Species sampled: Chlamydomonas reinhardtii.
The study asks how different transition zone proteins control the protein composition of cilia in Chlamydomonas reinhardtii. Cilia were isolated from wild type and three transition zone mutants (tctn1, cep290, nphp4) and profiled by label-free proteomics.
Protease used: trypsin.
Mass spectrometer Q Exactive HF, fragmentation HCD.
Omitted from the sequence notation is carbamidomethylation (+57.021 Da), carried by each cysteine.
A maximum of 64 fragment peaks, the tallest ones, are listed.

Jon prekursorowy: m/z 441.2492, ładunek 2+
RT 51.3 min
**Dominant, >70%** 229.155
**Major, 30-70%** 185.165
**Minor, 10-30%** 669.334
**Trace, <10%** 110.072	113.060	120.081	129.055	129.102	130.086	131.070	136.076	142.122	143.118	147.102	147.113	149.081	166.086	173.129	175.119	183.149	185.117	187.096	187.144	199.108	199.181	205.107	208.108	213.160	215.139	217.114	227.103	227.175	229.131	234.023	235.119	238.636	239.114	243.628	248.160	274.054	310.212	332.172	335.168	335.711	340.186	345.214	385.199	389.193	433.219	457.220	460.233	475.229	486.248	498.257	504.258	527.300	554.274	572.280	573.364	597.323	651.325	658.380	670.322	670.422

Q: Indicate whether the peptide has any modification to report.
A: Nope.

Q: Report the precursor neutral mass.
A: The expression (m/z − 1.00728) × 2 evaluates to 880.484 Da.

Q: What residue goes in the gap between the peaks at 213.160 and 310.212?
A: Between the peaks lies a gap of 97.052, matching proline (P), for which the residue mass is 97.053.

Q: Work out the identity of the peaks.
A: 166.086: y1+, 475.229: y4+, 572.280: y5+, 669.334: y6+, 335.168: y6++, 213.160: b2+, 310.212: b3+, 457.220: y4-H2O+, 554.274: y5-H2O+, 651.325: y6-H2O+, 185.165: a2+, 332.172: internal-PPH, 433.219: internal-PPHT, 504.258: internal-PPHTA, 110.072: imm. H, 120.081: imm. F

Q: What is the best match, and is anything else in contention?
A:
- VLPPHTAF (95%)